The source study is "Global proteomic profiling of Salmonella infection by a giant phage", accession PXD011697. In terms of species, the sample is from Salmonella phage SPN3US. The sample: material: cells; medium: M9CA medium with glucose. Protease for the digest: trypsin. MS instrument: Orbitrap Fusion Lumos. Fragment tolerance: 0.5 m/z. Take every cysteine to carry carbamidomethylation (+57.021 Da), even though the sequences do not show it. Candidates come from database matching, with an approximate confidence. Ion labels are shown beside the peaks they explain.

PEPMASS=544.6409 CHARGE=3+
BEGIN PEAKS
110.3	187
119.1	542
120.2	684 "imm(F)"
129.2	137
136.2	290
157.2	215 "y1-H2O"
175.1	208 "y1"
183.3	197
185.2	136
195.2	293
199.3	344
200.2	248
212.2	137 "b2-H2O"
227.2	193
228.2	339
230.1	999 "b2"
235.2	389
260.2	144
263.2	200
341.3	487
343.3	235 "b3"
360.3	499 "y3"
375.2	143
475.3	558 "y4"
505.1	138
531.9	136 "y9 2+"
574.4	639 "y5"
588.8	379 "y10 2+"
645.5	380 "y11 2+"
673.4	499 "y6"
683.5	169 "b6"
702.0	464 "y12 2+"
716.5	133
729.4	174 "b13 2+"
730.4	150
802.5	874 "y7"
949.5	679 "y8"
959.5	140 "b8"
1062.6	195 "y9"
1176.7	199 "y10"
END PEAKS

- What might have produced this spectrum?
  {"TQLINLFEVVDGKR": "99%"}

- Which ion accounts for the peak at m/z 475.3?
  You are looking at y4 at m/z 475.3, which corresponds to the last 4 residues (DGKR), charge 1+.

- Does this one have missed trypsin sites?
  1, namely after K13.

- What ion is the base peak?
  mz=230.1; ion=b2; description=the first 2 residues (TQ), charge 1+